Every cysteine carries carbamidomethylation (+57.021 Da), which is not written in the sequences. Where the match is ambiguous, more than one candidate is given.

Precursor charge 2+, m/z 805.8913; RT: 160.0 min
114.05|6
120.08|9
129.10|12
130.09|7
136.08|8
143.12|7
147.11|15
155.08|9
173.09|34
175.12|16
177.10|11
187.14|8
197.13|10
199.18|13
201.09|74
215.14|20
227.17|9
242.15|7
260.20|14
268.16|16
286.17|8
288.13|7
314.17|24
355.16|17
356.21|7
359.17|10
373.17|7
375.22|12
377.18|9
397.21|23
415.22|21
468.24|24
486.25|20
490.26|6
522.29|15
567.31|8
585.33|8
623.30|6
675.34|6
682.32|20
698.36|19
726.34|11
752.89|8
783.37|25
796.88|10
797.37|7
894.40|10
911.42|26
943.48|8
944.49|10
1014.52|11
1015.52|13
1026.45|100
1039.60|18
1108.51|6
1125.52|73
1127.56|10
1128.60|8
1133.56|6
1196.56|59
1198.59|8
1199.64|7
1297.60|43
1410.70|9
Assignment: AELTAVDQTCFDLK
Certainty: 99%
Modifications: only the fixed ones; Theoretical neutral mass: 1609.7658 Da; Intensity explained: 70%; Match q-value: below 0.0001; Observed mass: 1609.768 Da; Order taken from the database: A1-E2
Assigned peaks: {"y(1)": 147.11, "y(2)": 260.20, "y(3)": 375.22, "y(4)": 522.29, "y(5)": 682.32, "y(6)": 783.37, "y(7)": 911.42, "y(8)": 1026.45, "y(9)": 1125.52, "y(10)": 1196.56, "y(11)": 1297.60, "y(12)": 1410.70, "b(2)": 201.09, "b(3)": 314.17, "b(4)": 415.22, "b(5)": 486.25, "b(6)": 585.33, "y(1)-H2O": 129.10, "y(1)-NH3": 130.09, "y(7)-NH3": 894.40, "b(4)-H2O": 397.21, "b(5)-H2O": 468.24, "b(6)-H2O": 567.31, "a(2)": 173.09, "a(3)": 286.17, "prec-H2O^2": 796.88, "prec-NH3^2": 797.37, "internal-LT-CO": 187.14, "internal-LT-H2O": 197.13, "internal-LT": 215.14, "F immonium": 120.08}

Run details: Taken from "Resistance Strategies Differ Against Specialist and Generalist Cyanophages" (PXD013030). Sample details: organism: Synechococcus; treatment: cyanophage infection. Digestion was done with trypsin. How were the spectra acquired? On Q Exactive, using HCD.